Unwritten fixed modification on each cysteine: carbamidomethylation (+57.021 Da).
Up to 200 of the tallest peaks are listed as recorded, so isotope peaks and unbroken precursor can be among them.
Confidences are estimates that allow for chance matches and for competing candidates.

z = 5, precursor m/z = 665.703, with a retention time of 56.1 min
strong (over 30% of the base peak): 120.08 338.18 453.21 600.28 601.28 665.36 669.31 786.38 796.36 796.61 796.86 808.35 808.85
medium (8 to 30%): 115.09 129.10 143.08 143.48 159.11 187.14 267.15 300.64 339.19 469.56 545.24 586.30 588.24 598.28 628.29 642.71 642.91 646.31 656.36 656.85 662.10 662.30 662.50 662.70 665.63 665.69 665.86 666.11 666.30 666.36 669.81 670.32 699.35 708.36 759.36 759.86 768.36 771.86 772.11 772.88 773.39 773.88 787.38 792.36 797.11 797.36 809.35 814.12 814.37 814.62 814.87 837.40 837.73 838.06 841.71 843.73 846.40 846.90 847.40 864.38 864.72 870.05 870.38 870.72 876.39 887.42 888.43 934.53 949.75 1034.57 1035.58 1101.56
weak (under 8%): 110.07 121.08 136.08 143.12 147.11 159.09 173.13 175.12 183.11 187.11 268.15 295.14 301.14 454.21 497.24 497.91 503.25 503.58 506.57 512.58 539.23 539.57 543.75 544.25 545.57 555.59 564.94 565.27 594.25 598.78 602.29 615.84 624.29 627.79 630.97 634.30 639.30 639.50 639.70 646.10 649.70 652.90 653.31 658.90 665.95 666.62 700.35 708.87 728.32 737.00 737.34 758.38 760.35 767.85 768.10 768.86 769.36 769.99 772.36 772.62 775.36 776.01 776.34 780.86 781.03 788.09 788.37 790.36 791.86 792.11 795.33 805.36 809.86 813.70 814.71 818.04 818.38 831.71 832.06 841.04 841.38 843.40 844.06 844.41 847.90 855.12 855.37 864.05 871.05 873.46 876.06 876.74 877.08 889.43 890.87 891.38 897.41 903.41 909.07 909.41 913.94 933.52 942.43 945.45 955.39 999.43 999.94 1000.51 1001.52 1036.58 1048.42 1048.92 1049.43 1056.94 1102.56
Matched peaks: 175.12 y1 +R, 338.18 y2 +Y, 453.21 y3 +D, 600.28 y4 +F, 300.64 y4++, 699.35 y5 +V, 786.38 y6 +S, 887.42 y7 +T, 1000.51 y8 +L, 1101.56 y9 +T, 708.36 y12++ +ADK, 772.88 y13++ +E, 846.40 y14++ +M(+15.99), 945.45 y16++ +PT, 818.04 y21+++, 143.08 b2 +AA, 543.75 b10++, 627.79 b12++ +PA, 545.24 b15+++ +T(+79.97)PT, 890.87 b16++ +M(+15.99), 594.25 b16+++, 955.39 b17++ +E, 1048.42 b19++ +AD, 876.06 b24+++, 909.07 b25+++ +V, 837.40 y14-H2O++, 669.31 b13-H3PO4++, 808.35 b15-H2O++, 999.43 b19-H3PO4++, 115.09 a2, 652.90 precursor-CH4SO^5, 662.10 precursor-H2O^5, 662.30 precursor-NH3^5, 159.11 int(SV-CO), 187.11 int(SV), 120.08 Imm-F, 136.08 Imm-Y, 121.08 Imm-F isotope, 301.14 y4++ isotope, 339.19 y2 isotope, 454.21 y3 isotope, 544.25 b10++ isotope, 545.57 b15+++ isotope, 601.28 y4 isotope, 602.29 y4 2nd isotope, 662.50 precursor-NH3^5 isotope, 662.70 precursor-NH3^5 2nd isotope, 669.81 b13-H3PO4++ isotope, 670.32 b13-H3PO4++ 2nd isotope, 700.35 y5 isotope, 708.87 y12++ isotope, 773.39 y13++ isotope, 773.88 y13++ 2nd isotope, 787.38 y6 isotope, 808.85 b15-H2O++ isotope, 809.35 b15-H2O++ 2nd isotope, 818.38 y21+++ isotope, 846.90 y14++ isotope, 847.40 y14++ 2nd isotope, 847.90 y14++ 3rd isotope, 876.39 b24+++ isotope, 888.43 y7 isotope, 889.43 y7 2nd isotope, 891.38 b16++ isotope, 909.41 b25+++ isotope, 999.94 b19-H3PO4++ isotope, 1001.52 y8 isotope, 1048.92 b19++ isotope, 1049.43 b19++ 2nd isotope, 1102.56 y9 isotope
Ranking:
1. AADDRNETGRPAT(+79.97)PTM(+15.99)EADKTLTSVFDYR [95%]
Mods: phosphorylation on T13 and oxidation on M16
Molecular formula: C135H215N40O54PS
Intensity explained: 47%
Cleavages seen: 18 of 28
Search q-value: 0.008

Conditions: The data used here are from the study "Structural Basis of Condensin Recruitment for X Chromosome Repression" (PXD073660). Species sampled: Caenorhabditis elegans. Sample conditions: treatment: BS3 cross-linking; dose: 0.5 mM BS3; extract: in-gel trypsin digest of cross-linked bands. Protein digestion was performed with trypsin. Acquired on Orbitrap Ascend.